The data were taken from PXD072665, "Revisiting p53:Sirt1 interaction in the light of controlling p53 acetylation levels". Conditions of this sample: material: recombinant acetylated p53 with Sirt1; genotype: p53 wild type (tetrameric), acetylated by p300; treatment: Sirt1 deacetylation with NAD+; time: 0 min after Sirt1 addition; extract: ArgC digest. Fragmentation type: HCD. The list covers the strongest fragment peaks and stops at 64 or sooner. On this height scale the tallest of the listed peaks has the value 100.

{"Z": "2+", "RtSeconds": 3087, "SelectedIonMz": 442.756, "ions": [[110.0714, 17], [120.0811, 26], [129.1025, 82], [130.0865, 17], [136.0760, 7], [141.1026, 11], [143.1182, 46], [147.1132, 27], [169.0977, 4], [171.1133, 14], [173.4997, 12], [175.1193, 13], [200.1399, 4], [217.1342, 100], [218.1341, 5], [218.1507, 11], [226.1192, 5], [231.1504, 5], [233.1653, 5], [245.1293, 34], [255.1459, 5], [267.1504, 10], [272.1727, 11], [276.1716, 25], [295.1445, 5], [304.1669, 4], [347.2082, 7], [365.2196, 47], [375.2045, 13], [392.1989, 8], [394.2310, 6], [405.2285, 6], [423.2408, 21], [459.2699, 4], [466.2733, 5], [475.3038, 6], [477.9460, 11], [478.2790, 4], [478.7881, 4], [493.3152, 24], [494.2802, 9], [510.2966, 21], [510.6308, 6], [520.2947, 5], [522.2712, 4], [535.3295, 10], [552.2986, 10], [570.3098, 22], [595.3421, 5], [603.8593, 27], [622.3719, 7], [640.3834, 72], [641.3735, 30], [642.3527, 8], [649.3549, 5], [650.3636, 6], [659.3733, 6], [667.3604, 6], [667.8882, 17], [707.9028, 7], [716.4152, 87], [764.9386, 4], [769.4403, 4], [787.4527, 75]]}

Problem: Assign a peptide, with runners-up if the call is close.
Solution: PFFKFAK 0.99

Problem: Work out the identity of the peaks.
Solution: F immonium (120.0811), y1-H2O (129.1025), y1-NH3 (130.0865), y1 (147.1132), y2-H2O (200.1399), a2 (217.1342), y2 (218.1507), b2 (245.1293), int. FF-CO (267.1504), int. FK (276.1716), int. FF (295.1445), y3-H2O (347.2082), y3 (365.2196), b3 (392.1989), y6^2 (394.2310), int. FFK (423.2408), y4-H2O (475.3038), y4 (493.3152), int. FKFA (494.2802), b4 (520.2947), int. FFKF (570.3098), y5 (640.3834), b5-H2O (649.3549), b5 (667.3604), y6 (787.4527)

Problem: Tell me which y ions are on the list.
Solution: y1, y2, y3, y4, y5 and y6.

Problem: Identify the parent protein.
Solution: NAD-dependent protein deacetylase sirtuin-1 (SIRT1, Q96EB6), residues 308 to 314.

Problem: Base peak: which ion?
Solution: The peak at m/z 217.1342 belongs to a2, i.e. the first 2 residues (PF), charge 1+, minus CO.

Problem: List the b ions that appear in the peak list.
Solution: b2, b3, b4 and b5.